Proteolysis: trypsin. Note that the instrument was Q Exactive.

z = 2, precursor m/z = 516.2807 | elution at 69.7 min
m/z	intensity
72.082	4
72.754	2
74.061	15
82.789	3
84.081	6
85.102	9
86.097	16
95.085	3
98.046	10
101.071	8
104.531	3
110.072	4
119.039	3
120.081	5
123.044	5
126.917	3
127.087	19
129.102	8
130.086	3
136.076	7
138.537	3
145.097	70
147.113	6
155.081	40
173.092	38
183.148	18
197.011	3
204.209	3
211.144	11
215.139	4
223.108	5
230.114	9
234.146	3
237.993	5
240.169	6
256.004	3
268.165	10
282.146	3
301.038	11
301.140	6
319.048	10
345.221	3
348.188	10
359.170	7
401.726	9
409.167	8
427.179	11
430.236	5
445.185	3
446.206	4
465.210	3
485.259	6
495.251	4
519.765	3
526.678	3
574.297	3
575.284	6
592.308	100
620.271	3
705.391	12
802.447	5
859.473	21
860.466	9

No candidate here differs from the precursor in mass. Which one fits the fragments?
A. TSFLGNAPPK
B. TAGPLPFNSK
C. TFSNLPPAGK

The peptide is TAGPLPFNSK (B).

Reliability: 99%
Peak identities:
m/z 147.113: y1 +K
m/z 234.146: y2 +S
m/z 348.188: y3 +N
m/z 495.251: y4 +F
m/z 592.308: y5 +P
m/z 705.391: y6 +L
m/z 802.447: y7 +P
m/z 401.726: y7 2+
m/z 859.473: y8 +G
m/z 430.236: y8 2+
m/z 173.092: b2 +TA
m/z 230.114: b3 +G
m/z 129.102: y1-H2O
m/z 130.086: y1-NH3
m/z 574.297: y5-H2O
m/z 575.284: y5-NH3
m/z 155.081: b2-H2O
m/z 74.061: a1
m/z 145.097: a2
m/z 183.148: int(PL-CO)
m/z 211.144: int(PL)
m/z 268.165: int(GPL)
m/z 359.170: int(PFN)
m/z 446.206: int(PFNS)
m/z 84.081: immonium K-NH3
m/z 86.097: immonium L/I
m/z 120.081: immonium F